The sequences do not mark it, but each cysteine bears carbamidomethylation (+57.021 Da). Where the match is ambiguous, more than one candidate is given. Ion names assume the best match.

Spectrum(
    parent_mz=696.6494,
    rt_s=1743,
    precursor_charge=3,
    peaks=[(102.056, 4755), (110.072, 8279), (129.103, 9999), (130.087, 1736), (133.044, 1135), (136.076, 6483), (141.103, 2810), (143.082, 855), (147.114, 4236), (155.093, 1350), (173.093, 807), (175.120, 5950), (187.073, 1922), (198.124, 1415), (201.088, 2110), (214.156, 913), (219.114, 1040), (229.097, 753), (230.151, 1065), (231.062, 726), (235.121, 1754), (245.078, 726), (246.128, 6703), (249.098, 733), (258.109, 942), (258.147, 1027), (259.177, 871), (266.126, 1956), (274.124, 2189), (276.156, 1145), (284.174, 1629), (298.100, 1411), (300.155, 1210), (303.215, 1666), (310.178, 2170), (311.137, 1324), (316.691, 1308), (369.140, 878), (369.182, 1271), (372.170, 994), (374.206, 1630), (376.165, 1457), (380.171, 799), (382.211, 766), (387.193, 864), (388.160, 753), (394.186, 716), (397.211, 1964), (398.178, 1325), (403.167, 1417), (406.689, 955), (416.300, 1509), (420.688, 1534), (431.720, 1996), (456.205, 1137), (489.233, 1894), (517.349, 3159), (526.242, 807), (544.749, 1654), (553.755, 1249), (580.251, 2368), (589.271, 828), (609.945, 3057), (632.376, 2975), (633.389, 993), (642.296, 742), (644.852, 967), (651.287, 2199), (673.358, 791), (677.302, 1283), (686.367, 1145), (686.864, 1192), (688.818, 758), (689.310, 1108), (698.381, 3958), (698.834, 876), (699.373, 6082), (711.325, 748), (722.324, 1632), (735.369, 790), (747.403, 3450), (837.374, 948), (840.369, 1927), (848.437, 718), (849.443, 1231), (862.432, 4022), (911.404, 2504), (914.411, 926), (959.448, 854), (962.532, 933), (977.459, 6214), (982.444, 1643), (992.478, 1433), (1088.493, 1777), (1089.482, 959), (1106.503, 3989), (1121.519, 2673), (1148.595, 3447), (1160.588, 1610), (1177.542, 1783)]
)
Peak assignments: imm. E at 102.056; imm. H at 110.072; imm. Y at 136.076; int AA at 143.082; int EA-CO at 173.093; y1 at 175.120; int GE at 187.073; int EA at 201.088; int DD at 231.062; int PH at 235.121; int ED at 245.078; int GEA at 258.109; y4²⁺ at 259.177; int HQ at 266.126; y2 at 303.215; y5²⁺ at 316.691; y6²⁺ at 374.206; b3-H2O at 380.171; int HQQ at 394.186; y3 at 416.300; b7²⁺ at 420.688; y7²⁺ at 431.720; b8²⁺ at 456.205; y8²⁺ at 489.233; y4 at 517.349; b4 at 526.242; y9-H2O²⁺ at 544.749; y9²⁺ at 553.755; y10²⁺ at 589.271; y16³⁺ at 609.945; y5 at 632.376; y17³⁺ at 642.296; int PHQQGE at 677.302; y12²⁺ at 689.310; b6 at 711.325; y6 at 747.403; y15-NH3²⁺ at 837.374; b7 at 840.369; y7 at 862.432; b8 at 911.404; y16²⁺ at 914.411; y8-H2O at 959.448; y8 at 977.459; b9 at 982.444; y9-H2O at 1088.493; y9-NH3 at 1089.482; y9 at 1106.503; y10 at 1177.542
Candidate sequences:
* YPHQQGEAAEDDDDTLKR (prob. 0.99)
PTMs: none | Precursor error: +3.4 ppm | Protein: Dolichyl-phosphate-mannose--protein mannosyltransferase 2 (PMT2, Q5ADM9) | Observed mass: 2086.926 Da

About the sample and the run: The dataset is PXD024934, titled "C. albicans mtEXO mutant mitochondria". Species: Candida albicans. The sample: material: isolated mitochondria; extract: FASP trypsin digest. The protease used was trypsin. Instrument used: LTQ Orbitrap Elite. Fragmentation used: HCD.